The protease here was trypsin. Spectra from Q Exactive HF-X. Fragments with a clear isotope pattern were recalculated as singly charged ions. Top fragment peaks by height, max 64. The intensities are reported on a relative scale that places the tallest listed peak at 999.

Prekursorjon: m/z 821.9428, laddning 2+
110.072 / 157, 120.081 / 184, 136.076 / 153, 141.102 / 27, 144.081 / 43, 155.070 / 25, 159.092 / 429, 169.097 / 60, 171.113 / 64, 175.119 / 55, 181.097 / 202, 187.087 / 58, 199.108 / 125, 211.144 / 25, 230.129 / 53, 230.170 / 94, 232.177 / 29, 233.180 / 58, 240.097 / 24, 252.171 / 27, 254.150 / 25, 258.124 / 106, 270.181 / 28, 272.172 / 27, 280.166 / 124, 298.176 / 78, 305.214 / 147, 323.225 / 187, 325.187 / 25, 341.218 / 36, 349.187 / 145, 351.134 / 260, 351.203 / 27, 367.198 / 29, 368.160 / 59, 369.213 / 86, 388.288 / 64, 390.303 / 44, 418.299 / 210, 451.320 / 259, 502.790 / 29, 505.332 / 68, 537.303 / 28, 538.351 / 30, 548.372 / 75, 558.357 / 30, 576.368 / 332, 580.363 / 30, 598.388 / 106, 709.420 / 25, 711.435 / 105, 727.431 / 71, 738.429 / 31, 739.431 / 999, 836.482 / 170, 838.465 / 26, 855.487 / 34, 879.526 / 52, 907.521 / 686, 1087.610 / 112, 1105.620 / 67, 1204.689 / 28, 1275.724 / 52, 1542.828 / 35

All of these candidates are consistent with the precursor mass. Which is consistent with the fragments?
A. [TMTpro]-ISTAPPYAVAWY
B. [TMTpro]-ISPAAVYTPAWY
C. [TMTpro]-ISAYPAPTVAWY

The answer is C, [TMTpro]-ISAYPAPTVAWY.

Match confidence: 99%
Explained peaks:
  739.43 b4
  907.52 b6
  159.09 W immonium
  576.37 b3
  418.30 b1
  181.10 internal-PT-H2O
  836.48 b5
  136.08 Y immonium
  305.21 cleaved tag
  199.11 internal-PT
  280.17 internal-PTV-H2O
  1087.61 b8-H2O
  258.12 internal-AW
  711.44 a4
  369.21 internal-APTV
  298.18 internal-PTV
  548.37 a3
  505.33 b2
  1105.62 b8
  171.11 internal-VA
  169.10 internal-PA
  368.16 y2
  230.13 internal-AW-CO
  879.53 a6
  1275.72 b10
  390.30 a1
  558.36 b3-H2O
  367.20 internal-PAPT
  537.30 internal-PAPTVA
  1204.69 b9
  141.10 internal-PA-CO